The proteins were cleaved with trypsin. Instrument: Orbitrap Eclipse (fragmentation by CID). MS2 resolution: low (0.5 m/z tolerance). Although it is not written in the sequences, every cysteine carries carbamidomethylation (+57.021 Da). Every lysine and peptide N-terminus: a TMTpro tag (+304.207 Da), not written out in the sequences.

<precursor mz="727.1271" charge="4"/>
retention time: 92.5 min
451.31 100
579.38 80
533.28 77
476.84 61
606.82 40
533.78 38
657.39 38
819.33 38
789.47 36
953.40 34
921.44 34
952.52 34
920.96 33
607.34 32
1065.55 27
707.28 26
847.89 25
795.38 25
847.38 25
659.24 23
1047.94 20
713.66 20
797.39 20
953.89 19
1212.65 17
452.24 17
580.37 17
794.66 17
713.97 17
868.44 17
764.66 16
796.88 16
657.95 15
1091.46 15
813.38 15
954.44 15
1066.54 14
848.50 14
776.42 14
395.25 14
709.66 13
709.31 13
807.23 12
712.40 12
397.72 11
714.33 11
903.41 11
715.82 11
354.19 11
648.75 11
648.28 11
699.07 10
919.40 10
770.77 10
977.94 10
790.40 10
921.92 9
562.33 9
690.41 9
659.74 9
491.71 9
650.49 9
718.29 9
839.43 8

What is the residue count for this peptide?
Length: 20 residues.

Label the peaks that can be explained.
m/z 451.31: y1 +K
m/z 579.38: y2 +Q
m/z 354.19: y3^2+ +Q
m/z 397.72: y4^2+ +S
m/z 797.39: y11^2+
m/z 847.89: y12^2+ +T
m/z 921.44: y13^2+ +F
m/z 789.47: b5
m/z 952.52: b6 +Y
m/z 1065.55: b7 +L
m/z 533.28: b7^2+
m/z 1212.65: b8 +F
m/z 606.82: b8^2+
m/z 657.39: b9^2+ +T
m/z 795.38: b11^2+ +QF
m/z 868.44: b12^2+ +M[+15.9949]
m/z 562.33: y2-17
m/z 776.42: y4-18
m/z 712.40: b10-18^2+
m/z 953.40: b14-18^2+
m/z 690.41: y3-17 or a4
m/z 452.24: y1 M+1
m/z 580.37: y2 M+1
m/z 790.40: b5 M+1
m/z 1066.54: b7 M+1

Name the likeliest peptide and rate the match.
NLDAAYLFTQFM[+15.9949]TSSTSQQK, 0.99

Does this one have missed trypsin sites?
No missed cleavages.

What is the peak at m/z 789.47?
Ion: b5. m/z: 789.47. Corresponds to the first 5 residues (NLDAA), charge 1+.

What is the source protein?
Maltose/maltodextrin ABC transporter, substrate binding periplasmic protein MalE (KY5_2223, A0A291Q685), residues 325 to 344.